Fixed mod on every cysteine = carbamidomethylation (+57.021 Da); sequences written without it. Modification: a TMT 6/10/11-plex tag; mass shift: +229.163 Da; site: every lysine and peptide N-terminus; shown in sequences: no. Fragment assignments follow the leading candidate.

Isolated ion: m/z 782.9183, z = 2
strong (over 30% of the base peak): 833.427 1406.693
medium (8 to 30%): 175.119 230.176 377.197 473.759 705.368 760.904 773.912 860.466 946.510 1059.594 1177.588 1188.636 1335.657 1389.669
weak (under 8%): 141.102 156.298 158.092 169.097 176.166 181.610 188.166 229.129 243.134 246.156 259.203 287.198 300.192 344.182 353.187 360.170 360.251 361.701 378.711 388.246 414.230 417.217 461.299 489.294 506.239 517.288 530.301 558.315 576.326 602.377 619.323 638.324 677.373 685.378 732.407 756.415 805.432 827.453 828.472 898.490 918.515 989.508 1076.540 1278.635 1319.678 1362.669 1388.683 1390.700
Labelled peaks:
ion	m/z
y1-NH3	158.092
y1	175.119
y2-NH3	229.129
internal IE	243.134
y2	246.156
y3-NH3	360.170
y3	377.197
y4	506.239
y5	619.323
b5	705.368
y6	732.407
precursor-H2O 2+	773.912
b6	833.427
y7	860.466
a7	918.515
b7	946.510
y8	989.508
b8	1059.594
y9	1076.540
y10	1177.588
b9	1188.636
y11	1278.635
b10	1319.678
b11	1390.700
Proposed sequence: GTTSEQIIEMAR
Posterior probability: 99%
Chemical formula: C62[13C]4H114N17[15N]O23S
Calculated mass: 1563.8129 Da
Precursor error: +5.8 ppm
Share of listed intensity explained: 43%
Cleavages seen: 11 of 11
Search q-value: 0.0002
Taxon: Escherichia coli
Measured neutral mass: 1563.822 Da
Order not shown by the fragments: none

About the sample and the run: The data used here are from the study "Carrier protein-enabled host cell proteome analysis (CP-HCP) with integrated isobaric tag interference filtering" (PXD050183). Source species: Escherichia coli. The sample: strain: DH5-alpha; material: cell lysate digest; medium: LB broth. The sample was digested using trypsin. Mass spectrometer: Orbitrap Fusion. Fragmentation method: HCD.